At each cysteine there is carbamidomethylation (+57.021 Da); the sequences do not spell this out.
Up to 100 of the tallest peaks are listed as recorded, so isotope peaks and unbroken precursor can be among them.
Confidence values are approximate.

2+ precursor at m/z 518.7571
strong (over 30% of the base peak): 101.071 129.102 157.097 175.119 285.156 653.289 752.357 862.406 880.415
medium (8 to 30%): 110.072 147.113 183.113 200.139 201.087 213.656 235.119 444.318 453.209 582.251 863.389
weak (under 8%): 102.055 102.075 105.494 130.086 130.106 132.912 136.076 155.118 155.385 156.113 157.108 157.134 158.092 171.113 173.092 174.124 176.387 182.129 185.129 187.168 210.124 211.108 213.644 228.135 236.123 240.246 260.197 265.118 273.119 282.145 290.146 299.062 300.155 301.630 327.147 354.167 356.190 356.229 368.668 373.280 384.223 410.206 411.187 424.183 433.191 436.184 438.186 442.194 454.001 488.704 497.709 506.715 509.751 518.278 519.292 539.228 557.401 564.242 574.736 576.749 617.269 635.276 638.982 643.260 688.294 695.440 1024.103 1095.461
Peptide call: GVQVAEYDR
Reliability: secure, 99%
Elemental formula: C44H69N13O16 | Explained intensity: 73% | Protein: Uncharacterized protein LOC108704227 (LOC108704227, A0A8J0U4U7) | Taxon: Xenopus laevis | Precursor neutral mass: 1035.500 Da | Order not fixed by the main ion series: G1-V2
Peaks accounted for:
y1 175.119
y2 290.146
y3 453.209
y4 582.251
y5 653.289
y5²⁺ 327.147
y6 752.357
y7 880.415
b2 157.097
b3 285.156
b4 384.223
y1-H2O 157.108
y1-NH3 158.092
y2-NH3 273.119
y3-NH3 436.184
y4-H2O 564.242
y5-H2O 635.276
y7-NH3 863.389
a2 129.102
a4 356.229
precursor-H2O²⁺ 509.751
int VA 171.113
int AE-CO 173.092
int VQ-CO 200.139
int AE 201.087
int VQ 228.135
int VAE-H2O 282.145
int VAE 300.155
imm(Q) 101.071
imm(E) 102.055
imm(Y) 136.076
imm(Q) M+1 102.075
a2 M+1 130.106

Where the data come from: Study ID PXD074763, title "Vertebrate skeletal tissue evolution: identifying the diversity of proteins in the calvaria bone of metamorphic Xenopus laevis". Material from Xenopus laevis was analysed. Stage NF60 calvaria cleaned with collagenase/trypsin and dried, chondroitinase-treated, then extracted sequentially with 4 M guanidine (E1) and 0.5 M EDTA (E2). SP3 cleanup and trypsin digestion, reversed-phase nanoLC on UltiMate 3000 with Q Exactive HF-X, HCD. Conditions of this sample: material: calvaria bone (frontoparietal); time: stage NF60 (metamorphic tadpole). The digest was prepared with trypsin. Acquired on Q Exactive HF-X. Processing: isotope clusters collapsed and converted to charge 1; other peaks left as measured.